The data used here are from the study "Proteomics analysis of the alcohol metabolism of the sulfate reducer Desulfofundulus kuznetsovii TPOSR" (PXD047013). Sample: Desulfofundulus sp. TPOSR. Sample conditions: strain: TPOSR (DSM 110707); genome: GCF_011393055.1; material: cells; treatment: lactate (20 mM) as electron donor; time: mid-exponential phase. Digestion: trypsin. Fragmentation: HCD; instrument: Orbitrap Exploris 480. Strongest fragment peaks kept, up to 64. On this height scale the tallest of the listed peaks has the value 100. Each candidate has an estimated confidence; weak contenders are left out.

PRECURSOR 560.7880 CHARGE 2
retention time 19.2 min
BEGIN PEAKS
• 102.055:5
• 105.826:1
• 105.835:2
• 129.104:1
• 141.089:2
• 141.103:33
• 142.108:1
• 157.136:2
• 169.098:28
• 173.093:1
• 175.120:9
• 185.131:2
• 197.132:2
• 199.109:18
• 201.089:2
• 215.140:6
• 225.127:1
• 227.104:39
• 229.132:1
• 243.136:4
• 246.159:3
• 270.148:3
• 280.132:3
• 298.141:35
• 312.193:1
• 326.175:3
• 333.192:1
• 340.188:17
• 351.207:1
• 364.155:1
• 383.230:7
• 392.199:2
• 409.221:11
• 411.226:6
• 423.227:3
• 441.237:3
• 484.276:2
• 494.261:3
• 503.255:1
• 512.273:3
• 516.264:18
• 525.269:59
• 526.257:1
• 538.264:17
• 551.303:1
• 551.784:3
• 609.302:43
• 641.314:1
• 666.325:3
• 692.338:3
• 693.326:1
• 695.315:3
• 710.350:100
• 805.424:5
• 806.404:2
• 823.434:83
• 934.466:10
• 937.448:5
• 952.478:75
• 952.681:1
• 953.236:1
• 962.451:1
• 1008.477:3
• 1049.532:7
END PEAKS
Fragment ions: 175.120 y1+; 246.159 y2+; 409.221 y3+; 538.264 y4+; 609.302 y5+; 710.350 y6+; 823.434 y7+; 952.478 y8+; 1049.532 y9+; 525.269 y9++; 169.098 b2+; 298.141 b3+; 411.226 b4+; 512.273 b5+; 229.132 y2-NH3+; 392.199 y3-NH3+; 692.338 y6-H2O+; 693.326 y6-NH3+; 805.424 y7-H2O+; 806.404 y7-NH3+; 934.466 y8-H2O+; 516.264 y9-H2O++; 280.132 b3-H2O+; 494.261 b5-H2O+; 141.103 a2+; 270.148 a3+; 383.230 a4+; 484.276 a5+; 551.784 precursor-H2O++; 173.093 int. TA; 199.109 int. PE-CO; 201.089 int. AE; 215.140 int. LT; 227.104 int. PE; 243.136 int. EL; 340.188 int. PEL; 441.237 int. PELT; 641.314 int. PELTAE; 102.055 immonium E; 142.108 a2+ isotope
Ranked matches: {"APELTAEYAR": "confident, 99%"}
Modified residues: none; Molecular formula: C49H77N13O17; Precursor error: +4.8 ppm; Cleavages seen: 9 of 9; Source protein: N5-carboxyaminoimidazole ribonucleotide mutase (purE, A0A1M6IVV6); Protein positions: 43-52; Residues whose order the peaks leave open: none